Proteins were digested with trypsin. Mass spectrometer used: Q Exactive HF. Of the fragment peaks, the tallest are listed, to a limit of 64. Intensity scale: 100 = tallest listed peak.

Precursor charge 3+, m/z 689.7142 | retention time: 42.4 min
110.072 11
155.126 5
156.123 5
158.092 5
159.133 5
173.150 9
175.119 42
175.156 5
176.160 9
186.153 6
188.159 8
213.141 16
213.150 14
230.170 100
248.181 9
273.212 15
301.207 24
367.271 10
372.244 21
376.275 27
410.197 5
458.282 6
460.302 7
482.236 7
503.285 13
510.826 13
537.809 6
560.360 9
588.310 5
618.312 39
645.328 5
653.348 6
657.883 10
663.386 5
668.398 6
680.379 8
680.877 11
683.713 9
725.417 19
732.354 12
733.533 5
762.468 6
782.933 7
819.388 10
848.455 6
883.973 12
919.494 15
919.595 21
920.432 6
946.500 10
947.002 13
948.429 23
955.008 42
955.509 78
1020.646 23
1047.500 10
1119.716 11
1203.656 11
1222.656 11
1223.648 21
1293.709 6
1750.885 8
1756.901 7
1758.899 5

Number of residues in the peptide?
13 residues.

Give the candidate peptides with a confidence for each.
(tmt)-AAMDNSEVTGEK(tmt)K(tmt) (prob. 0.99)

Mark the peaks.
230.170 = tag ion; 618.312 = b4; 376.275 = y1; 301.207 = b1; 948.429 = b7; 1020.646 = y5; 372.244 = b2; 919.595 = y4; 725.417 = y9++; 273.212 = a1; 503.285 = b3; 510.826 = y5++; 883.973 = y12++; 732.354 = b5; 1119.716 = y6; 1047.500 = b8; 367.271 = y2++; 819.388 = b6; 560.360 = y6++; 683.713 = p-H2O+++; 460.302 = y4++; 782.933 = y10++; 920.432 = a7; 668.398 = y8++; 848.455 = y11++; 733.533 = y2

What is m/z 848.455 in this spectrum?
The peak at m/z 848.455 is y11++: the last 11 residues (MDNSEVTGEKK), charge 2+.

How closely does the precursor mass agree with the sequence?
Expected m/z 689.7168; deviation -3.8 ppm.

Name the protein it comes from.
MICOS complex subunit MIC60 (IMMT, F6R6Y0), residues 256 to 268 (shared; other genes: 1).